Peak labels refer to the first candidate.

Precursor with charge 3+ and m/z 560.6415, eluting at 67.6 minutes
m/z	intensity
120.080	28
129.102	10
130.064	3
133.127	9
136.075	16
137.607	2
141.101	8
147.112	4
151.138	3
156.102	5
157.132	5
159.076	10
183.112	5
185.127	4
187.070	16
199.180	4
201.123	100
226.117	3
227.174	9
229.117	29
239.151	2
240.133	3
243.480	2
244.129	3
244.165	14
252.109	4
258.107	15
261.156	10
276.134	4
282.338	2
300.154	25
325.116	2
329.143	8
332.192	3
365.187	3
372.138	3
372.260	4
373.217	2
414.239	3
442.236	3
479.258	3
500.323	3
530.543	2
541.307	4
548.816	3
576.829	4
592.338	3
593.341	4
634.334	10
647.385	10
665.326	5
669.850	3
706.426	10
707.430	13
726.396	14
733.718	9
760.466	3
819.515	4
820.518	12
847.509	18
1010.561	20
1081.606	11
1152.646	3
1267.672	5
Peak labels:
- 147.112: y1
- 244.165: y2
- 372.260: y3
- 500.323: y4
- 647.385: y5
- 760.466: y6
- 847.509: y7
- 1010.561: y8
- 1081.606: y9
- 541.307: y9(2+)
- 1152.646: y10
- 576.829: y10(2+)
- 1267.672: y11
- 634.334: y11(2+)
- 669.850: y12(2+)
- 726.396: y13(2+)
- 229.117: b2
- 129.102: y1-H2O
- 201.123: a2
- 157.132: int(IA-CO)
- 159.076: int(AD-CO)
- 185.127: int(IA)
- 187.070: int(AD)
- 199.180: int(II-CO)
- 227.174: int(II)
- 258.107: int(ADA)
- 276.134: int(FQ)
- 300.154: int(IAD)
- 329.143: int(ADAA)
- 120.080: imm F
- 136.075: imm Y
Putative IDs:
1. DIIADAAYSIFQKPK (99%)
Mods: none
Calculated monoisotopic mass: 1678.8930 Da
Error: +5.7 ppm
Explained intensity: 73%
Bond coverage: 13 of 14
Taxon: Homo sapiens
Precursor neutral mass: 1678.903 Da

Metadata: Species: Homo sapiens. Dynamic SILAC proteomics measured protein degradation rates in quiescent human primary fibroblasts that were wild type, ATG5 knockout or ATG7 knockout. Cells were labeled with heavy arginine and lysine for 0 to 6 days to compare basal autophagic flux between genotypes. Experimental condition: strain: HCA2-hTert; material: primary fibroblasts; genotype: wild type; treatment: heavy SILAC labeling (13C6 Arg, 13C6 Lys); time: 4 days of labeling; medium: SILAC MEM with 15% dialyzed FBS; setting: confluent quiescent culture; fraction: 6. Fragmentation = HCD.